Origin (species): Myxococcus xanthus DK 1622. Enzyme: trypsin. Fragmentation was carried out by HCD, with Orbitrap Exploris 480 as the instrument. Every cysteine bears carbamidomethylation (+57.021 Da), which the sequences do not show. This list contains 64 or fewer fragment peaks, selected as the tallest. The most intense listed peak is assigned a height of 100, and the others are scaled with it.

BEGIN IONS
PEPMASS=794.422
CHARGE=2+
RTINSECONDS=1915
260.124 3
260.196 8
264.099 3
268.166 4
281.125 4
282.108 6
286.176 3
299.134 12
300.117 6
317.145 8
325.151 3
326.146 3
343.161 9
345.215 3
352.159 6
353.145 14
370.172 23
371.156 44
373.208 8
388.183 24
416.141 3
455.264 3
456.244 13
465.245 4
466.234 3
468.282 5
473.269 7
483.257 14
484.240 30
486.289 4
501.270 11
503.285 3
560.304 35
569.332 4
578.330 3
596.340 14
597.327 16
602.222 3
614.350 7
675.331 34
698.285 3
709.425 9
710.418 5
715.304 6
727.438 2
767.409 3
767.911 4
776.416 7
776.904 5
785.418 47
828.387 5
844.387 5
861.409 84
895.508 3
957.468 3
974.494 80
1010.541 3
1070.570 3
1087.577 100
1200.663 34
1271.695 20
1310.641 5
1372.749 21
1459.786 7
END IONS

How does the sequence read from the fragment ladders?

The precursor m/z of 794.422 at charge 2+ translates to a neutral mass of 1586.829 Da.

For the y series, read from the C-terminus and start from water plus a proton (19.018):
y2 260.196: +241.178 = a gap that could be K + L/I
y4 503.285: +243.089 = a gap that could be D + Q, or E + N, or G + W
y5 560.304: +57.019 = G
y6 675.331: +115.027 = D
y7 861.409: +186.078 = W
y8 974.494: +113.085 = L/I
y9 1087.577: +113.083 = L/I
y10 1200.663: +113.086 = L/I
y11 1271.695: +71.032 = A
y12 1372.749: +101.054 = T
y13 1459.786: +87.037 = S
From the end of the y ladder to the whole peptide (MH+): 128.05 = Q

b series, N-terminal residue first, counted from a proton (1.007):
b ion 317.145: +316.138 = a gap that could be C(+57.02) + R
b ion 388.183: +71.038 = A
b ion 501.270: +113.087 = L/I
b ion 614.350: +113.080 = L/I
b ion 727.438: +113.088 = L/I

Together the steps give QSTALLLWDG[243.089][241.178], with each open stretch written as its mass. Each L may be isoleucine.

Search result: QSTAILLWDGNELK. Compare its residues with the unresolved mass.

243.089: NE, 243.086 by calculation
241.178: LK, 241.179 by calculation
Its calculated mass is 1586.830 Da, and the precursor gives 1586.829.

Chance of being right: 0.99
Assigned peaks:
ion	m/z
y2	260.196
y4	503.285
y5	560.304
y6	675.331
y7	861.409
y8	974.494
y9	1087.577
y10	1200.663
y11	1271.695
y12	1372.749
y13	1459.786
b3	317.145
b4	388.183
b5	501.270
b6	614.350
b7	727.438
y7-NH3	844.387
y8-NH3	957.468
b3-H2O	299.134
b3-NH3	300.117
b4-H2O	370.172
b4-NH3	371.156
b5-H2O	483.257
b5-NH3	484.240
b6-H2O	596.340
b6-NH3	597.327
b7-H2O	709.425
b8-H2O	895.508
b12-H2O	1310.641
a5	473.269
precursor-H2O^2+	785.418
int STA	260.124
int TAI-H2O	268.166
int TAI	286.176
int STAI	373.208
int DGNE	416.141